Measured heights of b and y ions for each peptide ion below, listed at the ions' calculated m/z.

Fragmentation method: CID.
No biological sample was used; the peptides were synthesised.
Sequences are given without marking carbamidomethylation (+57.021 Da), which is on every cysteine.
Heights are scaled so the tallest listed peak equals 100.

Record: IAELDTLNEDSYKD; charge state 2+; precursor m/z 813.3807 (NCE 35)
262.14	11	y2
314.17	19	b3
425.20	12	y3
427.26	14	b4
512.24	25	y4
542.28	22	b5
600.26	2	y10^2
627.26	32	y5
643.33	20	b6
656.80	4	y11^2
721.32	20	y12^2
746.86	9	b13^2
756.30	70	y6
870.35	100	y7
983.43	40	y8
999.50	18	b9
1084.48	57	y9
1114.53	23	b10
1199.51	81	y10
1201.56	14	b11
1312.59	39	y11
1364.62	42	b12
1441.63	20	y12
1512.67	3	y13

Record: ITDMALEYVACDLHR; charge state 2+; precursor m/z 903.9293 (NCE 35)
312.18	2	y2
330.17	1	b3
425.26	3	y3
461.21	1	b4
532.24	4	b5
540.29	4	y4
645.33	3	b6
700.32	11	y5
739.35	6	y12^2
771.36	25	y6
774.37	4	b7
796.86	100	y13^2
816.87	2	b14^2
847.39	4	y14^2
870.43	16	y7
937.43	3	b8
1033.49	20	y8
1036.50	5	b9
1107.54	2	b10
1162.53	17	y9
1275.61	11	y10
1346.65	4	y11
1382.60	1	b12
1495.68	1	b13
1592.72	1	y13
1632.74	4	b14

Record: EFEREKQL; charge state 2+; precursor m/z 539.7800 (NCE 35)
259.15	10	y4^2
260.16	14	y2
337.20	5	y5^2
346.16	5	b5^2
388.26	14	y3
401.72	10	y6^2
474.23	100	b7^2
475.26	57	y7^2
517.30	33	y4
673.40	19	y5
691.30	14	b5
802.44	24	y6
819.40	95	b6

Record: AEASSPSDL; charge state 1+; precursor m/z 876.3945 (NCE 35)
272.12	2	b3
334.16	2	y3
431.21	100	y4
446.19	5	b5
518.25	22	y5
605.28	9	y6
630.27	3	b7
676.31	13	y7
745.30	29	b8

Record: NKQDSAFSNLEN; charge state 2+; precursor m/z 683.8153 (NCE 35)
243.15	8	b2
262.10	7	y2
322.65	2	b6^2
371.20	4	b3
375.19	10	y3
396.19	1	b7^2
486.23	12	b4
489.23	8	y4
496.73	1	b9^2
553.27	24	b10^2
573.26	14	b5
576.26	42	y5
617.79	100	b11^2
626.79	26	y11^2
644.30	55	b6
723.33	42	y6
791.37	81	b7
794.37	11	y7
878.40	26	b8
881.40	13	y8
992.44	20	b9
996.43	4	y9
1105.53	34	b10
1124.49	11	y10
1234.57	26	b11

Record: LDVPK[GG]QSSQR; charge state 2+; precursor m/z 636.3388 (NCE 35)
328.19	1	b3
390.21	2	y3
472.75	100	y7^2
477.24	4	y4
522.28	39	y8^2
579.80	3	y9^2
605.30	5	y5
667.38	1	b5
795.44	2	b6
847.44	1	y6
944.49	14	y7

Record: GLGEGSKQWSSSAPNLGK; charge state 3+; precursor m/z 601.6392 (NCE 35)
204.13	3	y2
228.13	2	b3
264.66	1	y5^2
317.22	2	y3
343.70	1	y7^2
357.18	7	b4
379.20	2	b8^2
387.21	5	y8^2
414.20	2	b5
430.73	4	y9^2
431.26	3	y4
472.24	16	b9^2
501.23	13	b6
515.75	43	b10^2
523.77	8	y10^2
528.31	81	y5
559.27	15	b11^2
587.80	6	y11^2
629.33	41	b7
638.30	52	b13^2
651.84	6	y12^2
686.38	35	y7
695.36	9	y13^2
723.87	55	y14^2
743.85	3	b15^2
757.38	10	b8
773.42	51	y8
788.39	12	y15^2
800.39	15	b16^2
816.90	100	y16^2
828.90	12	b17^2
860.45	19	y9
943.46	7	b9
1030.50	4	b10
1046.53	1	y10

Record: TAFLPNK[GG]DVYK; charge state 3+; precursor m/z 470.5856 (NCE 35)
147.11	2	y1
173.09	13	b2
310.18	4	y2
320.16	6	b3
383.71	3	y5^2
409.24	6	y3
433.24	13	b4
443.74	8	b7^2
489.26	56	y7^2
524.27	4	y4
545.80	12	y8^2
550.79	2	b9^2
619.33	100	y9^2
632.32	2	b10^2
644.34	4	b6
654.85	10	y10^2
766.41	1	y5
977.51	5	y7

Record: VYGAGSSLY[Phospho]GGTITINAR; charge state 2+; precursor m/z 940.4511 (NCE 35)
320.16	6	b3
360.20	28	y3
391.20	4	b4
448.22	6	b5
451.76	2	y9^2
473.28	34	y4
535.25	5	b6
573.27	5	y10^2
574.33	99	y5
622.28	3	b7
629.81	6	y11^2
673.33	10	y12^2
687.41	20	y6
735.37	18	b8
745.36	15	y14^2
780.87	21	y15^2
788.46	23	y7
809.39	73	y16^2
845.48	34	y8
890.92	71	y17^2
902.51	100	y9
978.40	28	b9
1035.42	11	b10
1092.44	8	b11
1145.54	88	y10
1193.49	14	b12
1258.62	30	y11
1306.57	33	b13
1345.65	47	y12
1407.62	13	b14
1432.68	14	y13
1489.70	24	y14
1520.70	14	b15
1560.74	1	y15
1617.76	8	y16
1634.75	6	b16
1705.78	10	b17
1780.83	1	y17

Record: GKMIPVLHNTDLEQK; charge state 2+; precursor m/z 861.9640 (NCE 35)
275.17	3	y2
317.16	4	b3
404.21	2	y3
424.21	2	y7^2
430.25	18	b4
438.76	3	b8^2
495.78	3	b9^2
517.30	14	y4
527.30	3	b5
546.31	4	b10^2
549.28	3	y9^2
598.82	4	y10^2
603.82	2	b11^2
626.37	8	b6
632.33	4	y5
647.34	17	y11^2
660.36	3	b12^2
703.89	9	y12^2
724.88	4	b13^2
733.37	10	y6
739.45	13	b7
769.41	13	y13^2
788.91	15	b14^2
833.45	19	y14^2
847.42	13	y7
876.51	5	b8
984.47	17	y8
990.56	4	b9
1091.60	2	b10
1097.56	10	y9
1196.63	5	y10
1206.63	17	b11
1293.68	100	y11
1319.71	7	b12
1406.76	2	y12
1448.76	13	b13
1576.82	1	b14

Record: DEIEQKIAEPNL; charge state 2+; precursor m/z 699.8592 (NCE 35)
245.08	2	b2
246.14	5	y2
343.20	66	y3
358.16	2	b3
472.24	21	y4
487.20	2	b4
543.28	4	y5
577.29	2	b10^2
577.82	7	y10^2
615.26	4	b5
634.31	13	b11^2
642.35	9	y11^2
656.36	5	y6
743.36	3	b6
784.46	4	y7
856.44	11	b7
912.51	4	y8
927.48	42	b8
1041.56	5	y9
1056.52	100	b9

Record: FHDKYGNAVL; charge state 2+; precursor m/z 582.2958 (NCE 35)
231.17	3	y2
285.13	25	b2
400.16	5	b3
431.70	2	b7^2
467.21	16	b8^2
508.76	32	y9^2
516.75	100	b9^2
528.26	2	b4
636.34	2	y6
691.32	3	b5
748.34	5	b6
764.43	4	y7
862.38	4	b7
879.46	30	y8
933.42	8	b8
1032.49	1	b9

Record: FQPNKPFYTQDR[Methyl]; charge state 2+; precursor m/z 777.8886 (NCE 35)
276.13	4	b2
533.27	2	y4
534.78	4	y8^2
591.80	1	y9^2
640.33	100	y10^2
696.33	3	y5
843.40	1	y6
940.45	56	y7
1068.55	4	y8
1182.59	2	y9
1279.64	23	y10
1366.64	4	b11

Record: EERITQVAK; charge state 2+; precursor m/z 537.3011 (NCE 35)
218.15	13	y2
317.22	5	y3
379.20	3	b6^2
408.26	15	y7^2
415.19	10	b3
428.73	7	b7^2
445.28	3	y4
464.25	5	b8^2
472.78	79	y8^2
528.28	100	b4
546.32	4	y5
629.33	5	b5
659.41	4	y6
757.38	17	b6
815.51	1	y7
856.45	29	b7
927.49	34	b8
944.55	1	y8